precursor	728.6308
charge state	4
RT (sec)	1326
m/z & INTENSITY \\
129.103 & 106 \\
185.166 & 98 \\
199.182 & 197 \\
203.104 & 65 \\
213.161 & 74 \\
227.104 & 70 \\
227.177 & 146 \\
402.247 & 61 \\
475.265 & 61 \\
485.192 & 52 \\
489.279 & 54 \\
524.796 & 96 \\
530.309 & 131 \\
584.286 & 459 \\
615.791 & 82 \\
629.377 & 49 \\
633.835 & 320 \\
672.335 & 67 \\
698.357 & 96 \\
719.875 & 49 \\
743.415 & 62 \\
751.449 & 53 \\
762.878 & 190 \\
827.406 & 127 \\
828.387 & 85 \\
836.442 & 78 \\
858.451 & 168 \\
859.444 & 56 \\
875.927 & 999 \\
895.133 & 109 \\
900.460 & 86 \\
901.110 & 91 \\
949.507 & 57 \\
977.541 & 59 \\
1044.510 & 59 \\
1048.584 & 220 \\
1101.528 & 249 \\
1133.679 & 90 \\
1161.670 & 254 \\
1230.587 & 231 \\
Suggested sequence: VLVDRPAPEALPEEEPAEAAAERPAGAR 90%
Mods: none
Calculated mass: 2910.4835 Da
Matched intensity: 60%
Bonds covered: 9 of 27
Protein match: NADH-quinone oxidoreductase subunit I (SAMN02745219_02984, A0A1M6KW33)
Protein positions: 120-147
Precursor neutral mass: 2910.494 Da
Order taken from the database: V1-L2, V3-A7, P8-E9, P16-R28
Annotation: a2 185.17, b2 213.16, internal PE 227.10, internal PEEE 485.19, b9²⁺ 489.28, b10²⁺ 524.80, y17³⁺ 584.29, y13²⁺ 633.84, y14²⁺ 698.36, b7 751.45, y15²⁺ 762.88, y16²⁺ 827.41, y17²⁺ 875.93, y26³⁺ 900.46, b9 977.54, b10 1048.58, a11 1133.68, b11 1161.67

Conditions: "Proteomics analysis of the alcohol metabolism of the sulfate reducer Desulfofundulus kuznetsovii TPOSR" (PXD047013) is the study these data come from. Taxon: Desulfofundulus sp. TPOSR. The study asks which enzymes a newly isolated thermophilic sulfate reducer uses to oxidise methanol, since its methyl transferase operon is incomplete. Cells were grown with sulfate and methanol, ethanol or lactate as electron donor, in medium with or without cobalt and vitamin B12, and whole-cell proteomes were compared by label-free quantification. Experimental condition: strain: TPOSR (DSM 110707); genome: GCF_011393055.1; material: cells; treatment: methanol (20 mM) as electron donor; time: mid-exponential phase. Digestion enzyme: trypsin. The fragmentation method was HCD, and the measurements were made on Orbitrap Exploris 480.